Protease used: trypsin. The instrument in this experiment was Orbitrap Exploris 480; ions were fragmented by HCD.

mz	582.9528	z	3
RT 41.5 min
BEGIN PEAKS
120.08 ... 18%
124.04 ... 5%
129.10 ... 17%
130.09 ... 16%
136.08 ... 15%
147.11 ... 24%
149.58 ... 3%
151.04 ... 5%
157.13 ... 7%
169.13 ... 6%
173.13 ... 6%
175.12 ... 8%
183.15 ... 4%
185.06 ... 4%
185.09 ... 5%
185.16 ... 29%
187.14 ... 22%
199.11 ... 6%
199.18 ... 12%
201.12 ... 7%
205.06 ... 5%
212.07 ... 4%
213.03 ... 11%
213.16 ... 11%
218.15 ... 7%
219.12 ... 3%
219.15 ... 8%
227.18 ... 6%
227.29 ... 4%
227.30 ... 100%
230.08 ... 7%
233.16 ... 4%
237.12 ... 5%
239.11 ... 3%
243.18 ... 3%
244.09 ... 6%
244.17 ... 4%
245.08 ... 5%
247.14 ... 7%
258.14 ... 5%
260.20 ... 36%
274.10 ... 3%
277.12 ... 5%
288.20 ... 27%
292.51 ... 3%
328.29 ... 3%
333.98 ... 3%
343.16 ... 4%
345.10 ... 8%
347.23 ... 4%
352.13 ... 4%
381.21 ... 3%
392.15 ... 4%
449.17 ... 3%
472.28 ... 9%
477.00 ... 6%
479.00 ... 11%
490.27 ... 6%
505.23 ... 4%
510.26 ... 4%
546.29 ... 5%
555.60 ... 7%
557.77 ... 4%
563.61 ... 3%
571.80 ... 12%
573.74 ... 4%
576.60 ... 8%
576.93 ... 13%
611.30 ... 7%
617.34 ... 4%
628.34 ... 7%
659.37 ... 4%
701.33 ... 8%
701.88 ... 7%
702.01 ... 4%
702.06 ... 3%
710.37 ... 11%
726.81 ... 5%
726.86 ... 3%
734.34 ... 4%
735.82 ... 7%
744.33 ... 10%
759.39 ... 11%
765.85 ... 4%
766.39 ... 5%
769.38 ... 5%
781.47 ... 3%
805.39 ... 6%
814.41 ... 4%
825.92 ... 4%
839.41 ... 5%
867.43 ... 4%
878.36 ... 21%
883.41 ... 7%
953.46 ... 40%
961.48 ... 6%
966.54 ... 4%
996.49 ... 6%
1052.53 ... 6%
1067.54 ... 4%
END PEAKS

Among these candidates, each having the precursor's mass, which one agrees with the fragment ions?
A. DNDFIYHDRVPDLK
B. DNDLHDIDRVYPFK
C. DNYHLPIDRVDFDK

DNDFIYHDRVPDLK, listed as A.

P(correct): 99%
Ion assignments:
- 260.20: y2
- 147.11: y1
- 120.08: imm F
- 129.10: y1-H2O
- 130.09: y1-NH3
- 136.08: imm Y
- 571.80: y9 2+
- 759.39: y12 2+
- 744.33: b12 2+
- 472.28: y4
- 345.10: b3
- 701.88: y11 2+
- 230.08: b2
- 628.34: y10 2+
- 735.82: b12-NH3 2+
- 490.27: y8 2+
- 212.07: b2-H2O